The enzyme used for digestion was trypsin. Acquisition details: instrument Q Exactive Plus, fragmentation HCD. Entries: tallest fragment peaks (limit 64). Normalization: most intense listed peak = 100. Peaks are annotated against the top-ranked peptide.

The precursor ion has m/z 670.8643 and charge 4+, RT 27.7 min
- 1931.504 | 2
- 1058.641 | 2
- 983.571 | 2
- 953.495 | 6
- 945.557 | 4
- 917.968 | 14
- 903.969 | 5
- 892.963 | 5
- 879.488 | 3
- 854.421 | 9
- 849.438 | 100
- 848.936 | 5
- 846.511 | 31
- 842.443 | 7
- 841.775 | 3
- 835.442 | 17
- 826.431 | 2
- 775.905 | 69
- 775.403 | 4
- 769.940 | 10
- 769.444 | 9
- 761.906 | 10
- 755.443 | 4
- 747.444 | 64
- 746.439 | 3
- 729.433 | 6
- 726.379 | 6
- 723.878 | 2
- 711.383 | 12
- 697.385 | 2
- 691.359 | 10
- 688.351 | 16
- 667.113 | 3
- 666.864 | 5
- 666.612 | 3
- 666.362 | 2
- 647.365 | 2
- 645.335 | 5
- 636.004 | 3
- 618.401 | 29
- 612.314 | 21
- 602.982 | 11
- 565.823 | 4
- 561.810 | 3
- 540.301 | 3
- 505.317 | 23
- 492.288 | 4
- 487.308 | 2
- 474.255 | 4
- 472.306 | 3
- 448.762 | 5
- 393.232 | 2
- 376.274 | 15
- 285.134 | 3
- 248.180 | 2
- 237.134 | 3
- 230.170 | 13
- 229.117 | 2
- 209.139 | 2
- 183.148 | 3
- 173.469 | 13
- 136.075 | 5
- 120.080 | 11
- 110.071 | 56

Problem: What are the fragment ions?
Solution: y1 +K(+229.16) = 376.274 | y2 +E = 505.317 | y3 +L = 618.401 | y4 +E = 747.444 | y5 +V = 846.511 | y6 +H = 983.571 | y6++ = 492.288 | y7++ +F = 565.823 | y13++ = 892.963 | b1 +(+229.16)-Y = 393.232 | b2 +F = 540.301 | b5++ +LSR = 448.762 | b7++ +PE = 561.810 | b10++ +IGE = 711.383 | b11++ +E = 775.905 | b12++ +F = 849.438 | b13++ +H = 917.968 | b13+++ = 612.314 | b14+++ +V = 645.335 | b15+++ +E = 688.351 | y2-H2O = 487.308 | y4-H2O = 729.433 | y12-H2O++ = 835.442 | b5-NH3 = 879.488 | prec-H2O++++ = 666.362 | prec-NH3++++ = 666.612 | HV-CO internal = 209.139 | VE internal = 229.117 | HV internal = 237.134 | FH internal = 285.134 | imm. H = 110.071 | imm. F = 120.080 | imm. Y = 136.075 | intact tag = 230.170 | prec-NH3++++ isotope = 666.864 | prec-NH3++++ 2nd isotope = 667.113

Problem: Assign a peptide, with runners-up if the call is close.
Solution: (+229.16)-YFLSRPEIGEEFHVELEK(+229.16)
Confidence: firm

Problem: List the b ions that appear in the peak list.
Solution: b1, b2, b5, b7, b10, b11, b12, b13, b14 and b15.

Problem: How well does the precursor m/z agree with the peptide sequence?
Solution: Taking 670.8651 as the calculated m/z, the error equals -1.2 ppm.

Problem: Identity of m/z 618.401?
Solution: mz=618.401; ion=y3; description=the last 3 residues (LEK), charge 1+

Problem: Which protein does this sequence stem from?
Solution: Pyruvate carboxylase (CTHT_0073000, G0SHQ5, Chaetomium thermophilum), residues 1045 to 1062.